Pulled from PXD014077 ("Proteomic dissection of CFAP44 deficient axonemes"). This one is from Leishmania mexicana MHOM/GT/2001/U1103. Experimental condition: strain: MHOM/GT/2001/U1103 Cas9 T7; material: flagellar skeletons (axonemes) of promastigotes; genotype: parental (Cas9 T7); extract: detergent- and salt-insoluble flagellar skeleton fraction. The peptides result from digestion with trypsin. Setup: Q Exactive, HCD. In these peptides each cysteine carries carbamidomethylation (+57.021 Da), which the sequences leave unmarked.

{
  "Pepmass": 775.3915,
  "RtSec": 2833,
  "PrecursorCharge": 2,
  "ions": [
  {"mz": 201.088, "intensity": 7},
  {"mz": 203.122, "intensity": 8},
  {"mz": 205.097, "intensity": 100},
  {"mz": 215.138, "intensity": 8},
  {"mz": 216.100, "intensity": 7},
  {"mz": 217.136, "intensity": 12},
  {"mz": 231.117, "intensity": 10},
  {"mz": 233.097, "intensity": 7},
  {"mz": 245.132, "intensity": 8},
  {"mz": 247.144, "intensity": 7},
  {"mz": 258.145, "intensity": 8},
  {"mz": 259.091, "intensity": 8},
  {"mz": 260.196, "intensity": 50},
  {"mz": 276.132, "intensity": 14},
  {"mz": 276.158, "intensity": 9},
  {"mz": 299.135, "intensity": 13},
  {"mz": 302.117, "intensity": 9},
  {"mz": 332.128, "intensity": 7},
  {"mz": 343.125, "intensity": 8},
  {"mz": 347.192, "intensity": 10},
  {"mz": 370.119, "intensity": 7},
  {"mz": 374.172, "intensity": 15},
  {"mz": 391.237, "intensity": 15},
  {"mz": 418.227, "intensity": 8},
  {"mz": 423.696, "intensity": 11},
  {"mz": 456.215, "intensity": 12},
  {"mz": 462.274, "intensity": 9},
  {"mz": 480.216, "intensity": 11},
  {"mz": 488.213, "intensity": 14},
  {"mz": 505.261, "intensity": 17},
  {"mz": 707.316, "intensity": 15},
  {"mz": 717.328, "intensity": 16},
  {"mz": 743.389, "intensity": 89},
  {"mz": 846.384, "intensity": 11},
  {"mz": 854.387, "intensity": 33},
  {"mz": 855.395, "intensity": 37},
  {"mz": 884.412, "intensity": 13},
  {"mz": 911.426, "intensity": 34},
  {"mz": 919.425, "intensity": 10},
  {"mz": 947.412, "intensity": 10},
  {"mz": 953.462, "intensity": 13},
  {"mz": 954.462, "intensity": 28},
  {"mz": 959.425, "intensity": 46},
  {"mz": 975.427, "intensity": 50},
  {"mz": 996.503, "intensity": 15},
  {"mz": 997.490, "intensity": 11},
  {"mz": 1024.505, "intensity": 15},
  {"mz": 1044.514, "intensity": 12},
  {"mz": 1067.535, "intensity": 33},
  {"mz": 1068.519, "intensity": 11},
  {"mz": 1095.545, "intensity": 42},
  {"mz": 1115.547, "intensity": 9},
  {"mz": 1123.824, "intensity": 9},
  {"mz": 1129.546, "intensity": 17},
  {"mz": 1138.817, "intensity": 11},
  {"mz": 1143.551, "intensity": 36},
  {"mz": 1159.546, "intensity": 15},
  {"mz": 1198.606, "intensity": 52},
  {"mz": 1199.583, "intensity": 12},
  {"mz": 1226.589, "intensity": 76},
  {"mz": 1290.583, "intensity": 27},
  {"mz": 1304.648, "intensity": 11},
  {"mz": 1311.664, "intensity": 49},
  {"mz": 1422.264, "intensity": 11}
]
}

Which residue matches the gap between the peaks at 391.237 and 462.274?
Difference 71.037, in line with alanine (A) (residue mass 71.037).

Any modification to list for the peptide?
Yes, it carries oxidation on M1.

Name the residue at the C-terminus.
K, lysine.

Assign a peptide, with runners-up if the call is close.
M(ox)RQGVEEELAMLK - confident

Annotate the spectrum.
743.389 precursor-CH4SO^2 | 1226.589 b11-CH4SO | 975.427 b8 | 260.196 y2 | 1095.545 b10-CH4SO | 911.426 b8-CH4SO | 1290.583 b11 | 717.328 b6 | 391.237 y3 | 1159.546 b10 | 1024.505 b9-CH4SO | 488.213 b8^2 | 1044.514 y9-NH3 | 423.696 b7^2 | 846.384 b7 | 462.274 y4

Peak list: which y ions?
y2, y3 and y4.

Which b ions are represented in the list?
b6, b7, b8, b10 and b11.